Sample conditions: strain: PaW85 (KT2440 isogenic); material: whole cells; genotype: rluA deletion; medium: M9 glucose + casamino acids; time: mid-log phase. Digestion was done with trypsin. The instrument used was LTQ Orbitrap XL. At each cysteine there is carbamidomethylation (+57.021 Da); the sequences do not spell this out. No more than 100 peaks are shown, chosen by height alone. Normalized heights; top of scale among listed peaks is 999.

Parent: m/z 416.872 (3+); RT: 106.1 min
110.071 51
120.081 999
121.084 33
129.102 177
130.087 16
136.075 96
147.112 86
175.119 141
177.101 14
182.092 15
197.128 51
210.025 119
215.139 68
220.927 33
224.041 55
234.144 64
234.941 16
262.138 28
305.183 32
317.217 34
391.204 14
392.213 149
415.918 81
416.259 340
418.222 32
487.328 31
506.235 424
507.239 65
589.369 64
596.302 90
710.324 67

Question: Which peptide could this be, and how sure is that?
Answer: RAYDFGFSASK, probability 0.99

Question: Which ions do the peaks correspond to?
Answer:
immonium F	120.081
immonium F iso1	121.084
y1-H2O	129.102
y1-NH3	130.087
immonium Y	136.075
y1	147.112
y2	234.144
y3	305.183
b3	391.204
y4	392.213
b4	506.235
b4 iso1	507.239
y6	596.302
b6	710.324

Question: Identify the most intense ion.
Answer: m/z 120.081 = immonium F; the immonium ion of phenylalanine.

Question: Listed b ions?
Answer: b3, b4 and b6.

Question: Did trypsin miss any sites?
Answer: Missed after R1; count 1.